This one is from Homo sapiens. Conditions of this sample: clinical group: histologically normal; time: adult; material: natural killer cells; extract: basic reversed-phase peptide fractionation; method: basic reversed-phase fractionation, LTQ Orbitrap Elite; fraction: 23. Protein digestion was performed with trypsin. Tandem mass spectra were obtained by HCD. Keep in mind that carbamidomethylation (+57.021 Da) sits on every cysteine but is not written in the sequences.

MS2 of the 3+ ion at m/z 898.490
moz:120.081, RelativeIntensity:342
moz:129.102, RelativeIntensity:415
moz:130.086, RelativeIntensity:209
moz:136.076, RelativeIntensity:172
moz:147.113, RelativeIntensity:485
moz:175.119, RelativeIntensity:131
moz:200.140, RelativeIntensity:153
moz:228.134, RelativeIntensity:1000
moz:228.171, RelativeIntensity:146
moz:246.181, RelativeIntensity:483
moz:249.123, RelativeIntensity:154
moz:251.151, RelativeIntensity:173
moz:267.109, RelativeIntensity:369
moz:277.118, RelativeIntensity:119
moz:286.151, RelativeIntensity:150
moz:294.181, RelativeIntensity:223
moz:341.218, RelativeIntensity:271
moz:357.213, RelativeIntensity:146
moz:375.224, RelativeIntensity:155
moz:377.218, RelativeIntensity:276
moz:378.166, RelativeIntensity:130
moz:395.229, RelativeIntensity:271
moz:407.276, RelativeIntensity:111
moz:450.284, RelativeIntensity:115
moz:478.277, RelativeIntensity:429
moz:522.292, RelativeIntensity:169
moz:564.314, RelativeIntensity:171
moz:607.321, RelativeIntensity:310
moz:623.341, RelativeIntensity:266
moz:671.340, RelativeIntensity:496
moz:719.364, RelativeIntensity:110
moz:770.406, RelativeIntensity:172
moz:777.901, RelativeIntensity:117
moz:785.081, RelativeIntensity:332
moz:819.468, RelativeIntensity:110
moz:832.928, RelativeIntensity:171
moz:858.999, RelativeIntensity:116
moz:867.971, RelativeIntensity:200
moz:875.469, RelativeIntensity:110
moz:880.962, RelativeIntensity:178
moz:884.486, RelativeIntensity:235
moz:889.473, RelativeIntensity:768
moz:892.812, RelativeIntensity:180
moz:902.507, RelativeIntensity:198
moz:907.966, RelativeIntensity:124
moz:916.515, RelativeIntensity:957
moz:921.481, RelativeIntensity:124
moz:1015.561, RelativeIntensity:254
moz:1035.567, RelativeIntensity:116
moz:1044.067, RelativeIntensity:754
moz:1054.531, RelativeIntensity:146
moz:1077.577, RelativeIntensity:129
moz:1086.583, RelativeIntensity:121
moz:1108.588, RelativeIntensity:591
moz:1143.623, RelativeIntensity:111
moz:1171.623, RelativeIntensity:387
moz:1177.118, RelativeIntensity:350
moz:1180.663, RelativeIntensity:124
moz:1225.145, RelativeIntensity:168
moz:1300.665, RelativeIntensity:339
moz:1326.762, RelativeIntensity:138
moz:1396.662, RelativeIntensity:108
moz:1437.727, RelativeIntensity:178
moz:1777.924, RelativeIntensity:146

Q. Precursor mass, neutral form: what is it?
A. Computed: 2692.448 Da. Method: (m/z − 1.00728) × 3.

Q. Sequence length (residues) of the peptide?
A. Its length is 24 residues.

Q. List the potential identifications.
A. [Carbamyl]-ALLHEGPESPHRPSLIPPVTFEVK
Confidence: 0.99
Alternative assignments: none

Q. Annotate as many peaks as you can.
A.
120.08,Imm-F
129.10,y1-H2O+
130.09,y1-NH3+
147.11,y1+
200.14,a2+
228.13,b2+
228.17,y2-H2O+
246.18,y2+
249.12,int TF
251.15,int LH
267.11,int HE
277.12,int FE
294.18,int PPV
341.22,b3+
357.21,y3-H2O+
375.22,y3+
378.17,int TFE
395.23,int PPVT
450.28,a4+
478.28,b4+
522.29,y4+
607.32,b5+
623.34,y5+
671.34,int PPVTFE
785.08,y21+++
819.47,y7+
832.93,b15++
859.00,y15++
880.96,b16-NH3++
889.47,b16++
892.81,parent-NH3+++
902.51,y16++
916.52,y8+
1015.56,y18++
1044.07,y19++
1077.58,b20-H2O++
1086.58,b20++
1108.59,y20++
1177.12,y21++
1225.15,y22-NH3++
1326.76,y12+
1777.92,b16+